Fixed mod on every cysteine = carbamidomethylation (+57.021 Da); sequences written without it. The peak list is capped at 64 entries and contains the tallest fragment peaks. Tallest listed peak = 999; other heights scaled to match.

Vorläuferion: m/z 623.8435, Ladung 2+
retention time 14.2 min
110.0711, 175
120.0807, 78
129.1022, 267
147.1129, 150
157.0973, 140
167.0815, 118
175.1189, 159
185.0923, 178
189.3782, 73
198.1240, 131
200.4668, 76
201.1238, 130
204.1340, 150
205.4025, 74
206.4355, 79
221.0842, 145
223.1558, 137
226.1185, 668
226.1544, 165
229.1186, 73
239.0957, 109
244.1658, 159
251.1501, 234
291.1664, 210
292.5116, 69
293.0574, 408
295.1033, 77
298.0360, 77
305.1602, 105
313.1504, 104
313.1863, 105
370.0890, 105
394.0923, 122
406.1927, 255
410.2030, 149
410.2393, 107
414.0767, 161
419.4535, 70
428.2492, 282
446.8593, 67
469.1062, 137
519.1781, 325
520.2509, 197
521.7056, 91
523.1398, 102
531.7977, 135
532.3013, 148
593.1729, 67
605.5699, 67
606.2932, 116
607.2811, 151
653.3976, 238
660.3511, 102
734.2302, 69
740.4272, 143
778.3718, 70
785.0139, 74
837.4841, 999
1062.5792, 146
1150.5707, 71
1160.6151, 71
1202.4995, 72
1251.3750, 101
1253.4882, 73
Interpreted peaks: y1 +K at 147.1129; y2 +P at 244.1658; y4 +PS at 428.2492; y6 +PK at 653.3976; y7 +S at 740.4272; y8 +P at 837.4841; y10 +PQ at 1062.5792; y10^2 at 531.7977; b2 +PS at 185.0923; b4 +PQ at 410.2030; y1-H2O at 129.1022; y2-H2O at 226.1544; y3-H2O at 313.1863; y4-H2O at 410.2393; b2-H2O at 167.0815; a2 at 157.0973; internal SPQ at 313.1504; y10^2 iso1 at 532.3013
Proposed peptides:
* PSPQPSPKPSPK - 90%
PTMs: none; Calculated monoisotopic mass: 1245.6717 Da; Error: +0.6 ppm; Matched intensity: 38%; Cleavages seen: 7 of 11; Order not fixed by the main ion series: P1-S2, P3-Q4, P7-K8, P9-S10

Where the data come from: The biological source of the sample is Homo sapiens. Note that fragmentation was by HCD.